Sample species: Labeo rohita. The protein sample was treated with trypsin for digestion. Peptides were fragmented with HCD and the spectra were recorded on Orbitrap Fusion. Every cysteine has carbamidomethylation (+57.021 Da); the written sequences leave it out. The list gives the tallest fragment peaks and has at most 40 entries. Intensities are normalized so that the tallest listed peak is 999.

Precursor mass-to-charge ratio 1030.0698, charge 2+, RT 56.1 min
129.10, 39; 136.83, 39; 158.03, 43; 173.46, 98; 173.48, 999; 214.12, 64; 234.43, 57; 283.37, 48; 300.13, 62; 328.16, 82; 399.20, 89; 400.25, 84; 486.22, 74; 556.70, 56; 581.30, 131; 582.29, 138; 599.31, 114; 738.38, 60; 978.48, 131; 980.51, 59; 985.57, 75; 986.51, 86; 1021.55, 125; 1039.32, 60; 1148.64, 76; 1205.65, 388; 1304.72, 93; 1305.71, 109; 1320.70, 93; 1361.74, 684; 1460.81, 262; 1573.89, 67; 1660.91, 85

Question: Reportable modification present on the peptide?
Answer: Negative.

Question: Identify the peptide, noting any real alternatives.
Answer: VNNASLVGVGYTQSLRPGVK (confidence 0.99)

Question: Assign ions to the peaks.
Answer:
m/z 400.25: y4
m/z 985.57: y9
m/z 1148.64: y10
m/z 1205.65: y11
m/z 1304.72: y12
m/z 1361.74: y13
m/z 1460.81: y14
m/z 1573.89: y15
m/z 1660.91: y16
m/z 980.51: y19(2+)
m/z 214.12: b2
m/z 328.16: b3
m/z 399.20: b4
m/z 486.22: b5
m/z 599.31: b6
m/z 129.10: y1-H2O
m/z 581.30: b6-H2O
m/z 582.29: b6-NH3
m/z 738.38: b8-NH3
m/z 1021.55: precursor-NH3(2+)
m/z 300.13: NNA internal
m/z 1305.71: y12 iso1

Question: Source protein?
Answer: Non-selective voltage-gated ion channel VDAC3 (H4Q32_007694, A0ABQ8MIG9), residues 360 to 379 (not unique: other genes encoding it, 1).

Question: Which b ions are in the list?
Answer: b2, b3, b4, b5 and b6.

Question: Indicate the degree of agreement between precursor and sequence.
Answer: The mass error is +1.4 ppm, as the calculated m/z is 1030.0684.